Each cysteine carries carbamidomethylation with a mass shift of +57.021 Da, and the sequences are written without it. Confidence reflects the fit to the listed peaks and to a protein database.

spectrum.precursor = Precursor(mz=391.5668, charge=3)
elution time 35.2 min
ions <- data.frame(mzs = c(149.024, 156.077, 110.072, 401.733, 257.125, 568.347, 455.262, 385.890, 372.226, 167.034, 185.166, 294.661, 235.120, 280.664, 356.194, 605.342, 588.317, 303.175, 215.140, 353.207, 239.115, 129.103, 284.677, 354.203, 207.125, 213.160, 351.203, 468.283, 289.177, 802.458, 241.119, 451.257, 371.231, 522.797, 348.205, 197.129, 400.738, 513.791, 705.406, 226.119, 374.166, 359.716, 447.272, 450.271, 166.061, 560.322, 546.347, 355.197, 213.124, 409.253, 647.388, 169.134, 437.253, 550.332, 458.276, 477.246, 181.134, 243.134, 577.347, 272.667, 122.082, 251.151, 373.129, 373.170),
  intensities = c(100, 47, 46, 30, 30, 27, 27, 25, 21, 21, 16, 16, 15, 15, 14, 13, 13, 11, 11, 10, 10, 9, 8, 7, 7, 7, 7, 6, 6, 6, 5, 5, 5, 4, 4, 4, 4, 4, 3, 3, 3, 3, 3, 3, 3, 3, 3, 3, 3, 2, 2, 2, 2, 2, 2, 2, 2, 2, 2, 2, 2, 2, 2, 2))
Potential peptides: {"KEIPHIVVTH": "secure, 99%"}
Mass error: +6.2 ppm | Matched intensity: 69% | Species: Homo sapiens
Identified fragments: 156.077 [y_1], 257.125 [y_2], 356.194 [y_3], 455.262 [y_4], 568.347 [y_5], 284.677 [y_5++], 705.406 [y_6], 353.207 [y_6++], 802.458 [y_7], 401.733 [y_7++], 458.276 [y_8++], 522.797 [y_9++], 371.231 [b_3], 468.283 [b_4], 605.342 [b_5], 303.175 [b_5++], 359.716 [b_6++], 409.253 [b_7++], 239.115 [y_2-H2O], 437.253 [y_4-H2O], 550.332 [y_5-H2O], 513.791 [y_9-H2O++], 241.119 [b_2-NH3], 354.203 [b_3-NH3], 450.271 [b_4-H2O], 451.257 [b_4-NH3], 588.317 [b_5-NH3], 294.661 [b_5-NH3++], 351.203 [b_6-NH3++], 400.738 [b_7-NH3++], 577.347 [a_5], 385.890 [parent-NH3+++], 185.166 [internal-IV-CO], 207.125 [internal-PH-CO], 213.160 [internal-IV], 215.140 [internal-EI-CO], 235.120 [internal-PH], 243.134 [internal-EI], 251.151 [internal-HI], 348.205 [internal-IPH], 447.272 [internal-PHIV], 477.246 [internal-EIPH], 647.388 [internal-PHIVVT], 110.072 [H immonium]

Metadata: Source species: Homo sapiens. Fragmentation by HCD.